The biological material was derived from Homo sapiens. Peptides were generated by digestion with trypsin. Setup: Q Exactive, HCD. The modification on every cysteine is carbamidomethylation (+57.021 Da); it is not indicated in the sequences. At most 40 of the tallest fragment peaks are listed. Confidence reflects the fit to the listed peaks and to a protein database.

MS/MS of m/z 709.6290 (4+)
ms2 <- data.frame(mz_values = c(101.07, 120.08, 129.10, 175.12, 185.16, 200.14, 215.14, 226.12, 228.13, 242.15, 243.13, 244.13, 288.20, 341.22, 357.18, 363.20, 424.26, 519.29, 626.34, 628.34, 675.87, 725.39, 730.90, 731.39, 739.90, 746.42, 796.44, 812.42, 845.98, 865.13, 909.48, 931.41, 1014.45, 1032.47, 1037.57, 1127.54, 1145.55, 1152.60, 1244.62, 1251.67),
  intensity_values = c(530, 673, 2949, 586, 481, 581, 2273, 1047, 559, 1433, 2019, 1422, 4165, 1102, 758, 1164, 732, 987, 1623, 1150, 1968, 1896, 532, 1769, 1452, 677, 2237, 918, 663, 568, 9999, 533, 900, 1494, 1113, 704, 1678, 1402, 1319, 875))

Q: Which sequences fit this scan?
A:
#1 IENMEDKATLVLQVVDKPSPPQDLR (99%)

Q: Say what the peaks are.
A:
mz,ion
101.07,Imm-Q
175.12,y1
200.14,internal-KA
215.14,a2
226.12,internal-PQ
228.13,internal-QV
242.15,internal-LQ
243.13,b2
244.13,internal-DK
288.20,y2
341.22,internal-VLQ
357.18,b3
363.20,y6²⁺
519.29,y9²⁺
626.34,y11²⁺
628.34,y5
675.87,y12²⁺
725.39,y6
730.90,y13-H2O²⁺
731.39,y13-NH3²⁺
739.90,y13²⁺
796.44,y14²⁺
812.42,y7
845.98,y15²⁺
865.13,y23³⁺
909.48,y8
931.41,b8
1014.45,b9-H2O
1032.47,b9
1037.57,y9
1127.54,b10-H2O
1145.55,b10
1152.60,y10
1244.62,b11
1251.67,y11

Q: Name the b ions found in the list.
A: b2, b3, b8, b9, b10 and b11.

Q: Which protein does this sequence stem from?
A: Myosin-binding protein C, cardiac-type (MYBPC3, Q14896), residues 1049 to 1073.